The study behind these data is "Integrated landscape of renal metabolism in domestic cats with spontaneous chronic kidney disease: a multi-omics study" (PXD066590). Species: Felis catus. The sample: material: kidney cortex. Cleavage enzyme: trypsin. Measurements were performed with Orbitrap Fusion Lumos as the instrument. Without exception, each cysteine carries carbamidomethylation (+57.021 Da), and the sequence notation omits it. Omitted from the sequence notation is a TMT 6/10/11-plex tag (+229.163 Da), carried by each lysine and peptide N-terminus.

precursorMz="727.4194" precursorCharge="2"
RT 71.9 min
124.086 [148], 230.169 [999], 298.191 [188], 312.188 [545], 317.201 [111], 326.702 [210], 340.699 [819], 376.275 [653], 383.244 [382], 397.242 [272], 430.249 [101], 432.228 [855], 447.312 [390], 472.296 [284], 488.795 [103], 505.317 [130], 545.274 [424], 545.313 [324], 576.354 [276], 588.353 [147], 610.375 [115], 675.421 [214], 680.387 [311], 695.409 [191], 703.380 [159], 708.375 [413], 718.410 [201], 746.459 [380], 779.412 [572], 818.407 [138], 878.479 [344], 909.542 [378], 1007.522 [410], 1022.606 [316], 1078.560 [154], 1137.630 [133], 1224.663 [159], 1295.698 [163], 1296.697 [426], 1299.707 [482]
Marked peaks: cleaved tag (230.169), b1 (317.201), y1 (376.275), b2 (432.228), y2 (447.312), b3 (545.313), y3 (576.354), y4 (675.421), b4 (708.375), parent-H2O²⁺ (718.410), y5 (746.459), b5 (779.412), b6 (878.479), b7 (1007.522), y7 (1022.606), b8 (1078.560), y8 (1137.630)
Potential peptides:
- SDLYAVEAK [99%]
Monoisotopic mass: 1452.8230 Da
Backbone bonds with an ion: 8 of 8
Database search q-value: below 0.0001
Species: Felis catus
Measured neutral mass: 1452.824 Da